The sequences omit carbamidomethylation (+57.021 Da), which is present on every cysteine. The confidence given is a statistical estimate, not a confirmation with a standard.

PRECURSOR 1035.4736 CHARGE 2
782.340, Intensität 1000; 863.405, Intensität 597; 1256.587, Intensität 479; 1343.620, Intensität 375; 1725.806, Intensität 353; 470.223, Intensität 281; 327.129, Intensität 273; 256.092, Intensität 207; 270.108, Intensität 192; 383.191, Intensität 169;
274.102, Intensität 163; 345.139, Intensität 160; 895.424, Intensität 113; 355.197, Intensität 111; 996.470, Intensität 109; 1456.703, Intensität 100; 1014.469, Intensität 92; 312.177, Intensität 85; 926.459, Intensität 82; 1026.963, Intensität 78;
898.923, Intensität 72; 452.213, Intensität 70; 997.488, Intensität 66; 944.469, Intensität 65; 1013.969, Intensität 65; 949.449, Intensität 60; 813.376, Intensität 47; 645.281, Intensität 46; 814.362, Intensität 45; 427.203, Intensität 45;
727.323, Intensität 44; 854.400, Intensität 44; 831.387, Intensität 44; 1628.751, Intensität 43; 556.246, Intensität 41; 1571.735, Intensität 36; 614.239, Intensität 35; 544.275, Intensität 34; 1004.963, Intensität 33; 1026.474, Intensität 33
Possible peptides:
* [+43.0058]-ETAPGDISPYTIPEEDRH, probability 99%
Mods: carbamylation on the N-terminus
Formula: C88H132N24O34
Calculated mass: 2068.9338 Da
Error: -0.5 ppm
Bonds covered: 14 of 17
Species: Homo sapiens
Residues whose order the peaks leave open: P9-Y10, P13-E14, R17-H18
Peak labels:
782.340, Intensität 1000 y6; 863.405, Intensität 597 y15^2; 1256.587, Intensität 479 y10; 1343.620, Intensität 375 y11; 1725.806, Intensität 353 y15; 470.223, Intensität 281 internal PGDIS; 327.129, Intensität 273 b3-18; 256.092, Intensität 207 b2-18; 270.108, Intensität 192 internal PGD; 383.191, Intensität 169 internal PGDI;
274.102, Intensität 163 b2; 345.139, Intensität 160 b3; 895.424, Intensität 113 y7; 355.197, Intensität 111 ?; 996.470, Intensität 109 y8; 1456.703, Intensität 100 y12; 1014.469, Intensität 92 ?; 312.177, Intensität 85 y2; 926.459, Intensität 82 ?; 1026.963, Intensität 78 prec-17^2;
898.923, Intensität 72 y16^2; 452.213, Intensität 70 ?; 997.488, Intensität 66 ?; 944.469, Intensität 65 ?; 1013.969, Intensität 65 ?; 949.449, Intensität 60 y17^2; 813.376, Intensität 47 ?; 645.281, Intensität 46 ?; 814.362, Intensität 45 b8; 427.203, Intensität 45 y3;
727.323, Intensität 44 b7; 854.400, Intensität 44 y15-18^2; 831.387, Intensität 44 ?; 1628.751, Intensität 43 y14; 556.246, Intensität 41 y4; 1571.735, Intensität 36 y13; 614.239, Intensität 35 b6; 544.275, Intensität 34 ?; 1004.963, Intensität 33 ?; 1026.474, Intensität 33 prec-18^2

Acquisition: Organism of origin: Homo sapiens. Note that fragmentation was by HCD.